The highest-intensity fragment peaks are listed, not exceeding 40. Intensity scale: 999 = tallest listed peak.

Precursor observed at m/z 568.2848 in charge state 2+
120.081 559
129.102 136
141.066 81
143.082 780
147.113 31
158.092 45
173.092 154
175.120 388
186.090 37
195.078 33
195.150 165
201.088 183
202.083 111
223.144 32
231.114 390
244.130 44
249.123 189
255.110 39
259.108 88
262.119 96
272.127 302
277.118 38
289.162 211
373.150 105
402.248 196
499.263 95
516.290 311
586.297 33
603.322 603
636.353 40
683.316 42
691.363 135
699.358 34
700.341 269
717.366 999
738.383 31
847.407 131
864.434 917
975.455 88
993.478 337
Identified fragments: y1 = 175.12; y2 = 289.16; y3 = 402.25; y4 = 516.29; y5 = 603.32; y6 = 717.37; y7 = 864.43; y8 = 993.48; b2 = 143.08; b3 = 272.13; y1-NH3 = 158.09; y4-NH3 = 499.26; y5-NH3 = 586.30; y6-H2O = 699.36; y6-NH3 = 700.34; a3 = 244.13; int. AE-CO = 173.09; int. AE = 201.09; int. NS = 202.08; int. EF-CO = 249.12; int. EF-H2O = 259.11; int. FN = 262.12; int. EF = 277.12; Imm-F = 120.08
Interpretation: AAEFNSNLNR
Confidence: good
Modifications: none
Elemental formula: C47H74N16O17
Monoisotopic mass: 1134.5418 Da
Precursor error: +11.7 ppm
Share of listed intensity explained: 82%
Cleavages seen: 8 of 9
Protein: PHD finger protein 10 (PHF10, Q8WUB8)
Residues: 207-216
Organism: Homo sapiens
Measured neutral mass: 1134.555 Da

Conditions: The sample was taken from Homo sapiens. Sample details: strain: HEK293T; material: cells; genotype: Flag-YAP with HA-TAK1 kinase-dead overexpression; extract: anti-Flag immunoprecipitate (YAP). Digestion protease: trypsin. Measured on LTQ Orbitrap Elite (HCD).